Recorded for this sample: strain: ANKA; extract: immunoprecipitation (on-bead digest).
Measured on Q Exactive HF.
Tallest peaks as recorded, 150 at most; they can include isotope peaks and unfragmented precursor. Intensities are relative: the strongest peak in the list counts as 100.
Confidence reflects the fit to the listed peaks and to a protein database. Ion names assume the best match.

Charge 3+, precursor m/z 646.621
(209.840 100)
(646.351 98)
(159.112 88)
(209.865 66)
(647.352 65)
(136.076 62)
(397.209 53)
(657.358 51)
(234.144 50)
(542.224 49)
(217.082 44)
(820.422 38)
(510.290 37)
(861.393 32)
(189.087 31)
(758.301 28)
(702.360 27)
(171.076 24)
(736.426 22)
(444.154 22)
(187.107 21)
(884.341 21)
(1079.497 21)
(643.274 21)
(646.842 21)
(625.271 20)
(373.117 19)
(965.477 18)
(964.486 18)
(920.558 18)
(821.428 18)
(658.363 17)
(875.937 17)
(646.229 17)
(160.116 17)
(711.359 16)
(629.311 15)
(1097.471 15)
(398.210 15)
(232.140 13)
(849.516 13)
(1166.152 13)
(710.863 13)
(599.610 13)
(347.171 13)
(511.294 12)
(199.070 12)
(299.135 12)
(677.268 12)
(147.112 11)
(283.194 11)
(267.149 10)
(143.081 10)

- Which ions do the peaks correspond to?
  y1 147.112; y2 234.144; y3 397.209; y4 510.290; y5 657.358; y6 820.422; y8 964.486; y9 1079.497; y15^2 861.393; b2 217.082; b6 643.274; b7 758.301; b2-H2O 199.070; b6-H2O 625.271; a2 189.087; internal PPTMD 542.224; immonium Y 136.076; y3 iso1 398.210; y4 iso1 511.294; y5 iso1 658.363; y6 iso1 821.428; y8 iso1 965.477

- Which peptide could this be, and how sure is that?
  N[Deamidated]TPPTMDTDGSYFLYSK
Chance of being right: 0.99

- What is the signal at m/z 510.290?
  The ion at m/z 510.290 is y4, corresponding to the last 4 residues (LYSK), charge 1+.